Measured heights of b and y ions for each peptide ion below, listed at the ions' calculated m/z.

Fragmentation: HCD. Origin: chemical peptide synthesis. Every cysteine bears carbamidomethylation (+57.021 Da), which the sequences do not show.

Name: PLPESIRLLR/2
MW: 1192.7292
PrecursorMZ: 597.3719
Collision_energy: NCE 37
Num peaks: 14
175.119 24 y1
211.144 15 b2
288.203 1 y2
379.256 13 y6(2+)
401.287 4 y3
492.303 100 y8(2+)
548.846 19 y9(2+)
757.504 4 y6
793.457 4 b7
886.547 3 y7
906.541 3 b8
983.600 27 y8
1019.625 5 b9
1096.684 1 y9

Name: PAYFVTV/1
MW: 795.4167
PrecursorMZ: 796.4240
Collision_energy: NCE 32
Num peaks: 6
169.097 52 b2
219.134 7 y2
332.160 100 b3
479.229 74 b4
578.297 20 b5
679.345 4 b6

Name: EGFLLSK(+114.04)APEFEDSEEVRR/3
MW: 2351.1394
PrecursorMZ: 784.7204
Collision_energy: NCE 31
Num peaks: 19
175.119 4 y1
187.071 7 b2
334.140 20 b3
388.206 3 y6(2+)
430.288 1 y3
447.224 6 b4
559.331 1 y4
560.308 2 b5
583.775 3 y9(2+)
696.823 29 y11(2+)
732.342 33 y12(2+)
775.406 7 y6
853.411 24 y13(2+)
896.927 100 y14(2+)
897.415 83 b15(2+)
953.469 61 y15(2+)
1010.011 16 y16(2+)
1019.475 2 y8
1392.639 1 y11

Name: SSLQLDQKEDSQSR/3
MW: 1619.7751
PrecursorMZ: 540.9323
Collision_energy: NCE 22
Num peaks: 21
175.071 19 b2
262.151 2 y2
288.155 6 b3
390.210 3 y3
416.214 15 b4
425.207 8 y7(2+)
450.743 3 b8(2+)
477.242 21 y4
489.236 19 y8(2+)
515.264 8 b9(2+)
546.749 48 y9(2+)
572.778 10 b10(2+)
592.269 16 y5
603.291 89 y10(2+)
616.294 2 b11(2+)
644.325 5 b6
667.321 100 y11(2+)
721.311 8 y6
723.863 84 y12(2+)
767.379 13 y13(2+)
772.384 3 b7

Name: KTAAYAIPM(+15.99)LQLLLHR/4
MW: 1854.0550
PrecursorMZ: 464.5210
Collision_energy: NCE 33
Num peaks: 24
156.593 2 y2(2+)
175.119 33 y1
213.135 3 y3(2+)
269.677 2 y4(2+)
301.187 3 b3
303.666 3 b6(2+)
312.178 25 y2
326.219 1 y5(2+)
372.224 11 b4
379.558 24 y9(3+)
390.248 1 y6(2+)
417.253 2 y10(3+)
425.262 41 y3
446.790 5 y7(2+)
520.308 10 y8(2+)
535.287 27 b5
538.346 24 y4
568.834 94 y9(2+)
606.325 100 b6
651.430 19 y5
719.409 7 b7
779.489 18 y6
892.573 27 y7
1039.608 2 y8